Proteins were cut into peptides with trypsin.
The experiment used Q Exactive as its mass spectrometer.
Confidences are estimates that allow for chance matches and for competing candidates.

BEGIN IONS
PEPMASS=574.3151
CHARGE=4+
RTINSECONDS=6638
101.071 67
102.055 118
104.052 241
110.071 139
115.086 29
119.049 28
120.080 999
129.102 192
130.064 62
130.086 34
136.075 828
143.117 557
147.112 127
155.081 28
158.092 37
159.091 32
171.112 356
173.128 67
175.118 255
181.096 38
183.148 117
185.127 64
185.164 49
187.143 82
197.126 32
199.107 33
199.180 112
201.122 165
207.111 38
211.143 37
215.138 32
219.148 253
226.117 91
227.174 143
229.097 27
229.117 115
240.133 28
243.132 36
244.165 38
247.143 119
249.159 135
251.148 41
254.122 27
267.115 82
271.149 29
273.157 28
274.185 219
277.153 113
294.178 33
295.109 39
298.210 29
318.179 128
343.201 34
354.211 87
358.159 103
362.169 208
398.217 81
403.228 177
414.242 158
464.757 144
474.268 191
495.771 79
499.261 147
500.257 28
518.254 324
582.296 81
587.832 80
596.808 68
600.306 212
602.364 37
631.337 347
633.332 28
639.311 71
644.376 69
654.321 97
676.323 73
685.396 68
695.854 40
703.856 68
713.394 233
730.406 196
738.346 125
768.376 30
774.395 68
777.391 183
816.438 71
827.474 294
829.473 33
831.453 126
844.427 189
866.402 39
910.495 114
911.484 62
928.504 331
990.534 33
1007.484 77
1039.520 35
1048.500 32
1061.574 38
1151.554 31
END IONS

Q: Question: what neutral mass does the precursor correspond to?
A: Neutral mass = 4 × (m/z − 1.00728) = 2293.231 Da.

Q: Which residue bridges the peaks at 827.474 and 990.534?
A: Subtraction gives 163.060, which matches the residue mass of tyrosine (Y) (163.063).

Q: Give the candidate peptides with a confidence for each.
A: NRIDTLMYLLAYPQKPMVK - very strong, 99%

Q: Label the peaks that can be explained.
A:
mz,ion
101.071,Q immonium
104.052,M immonium
129.102,y1-H2O
130.086,y1-NH3
136.075,Y immonium
147.112,y1
254.122,b2-NH3
271.149,b2
298.210,internal-LLA
354.211,internal-PQK
414.242,y7(2+)
474.268,y4
495.771,y8(2+)
499.261,b4
582.296,b5-H2O
587.832,y10(2+)
600.306,b5
602.364,y5
644.376,y11(2+)
685.396,a6
713.394,b6
774.395,b13-NH3(2+)
816.438,a7
827.474,y7
844.427,b7
990.534,y8
1007.484,b8
1061.574,y9

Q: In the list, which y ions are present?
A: y1, y4, y5, y7, y8, y9, y10 and y11.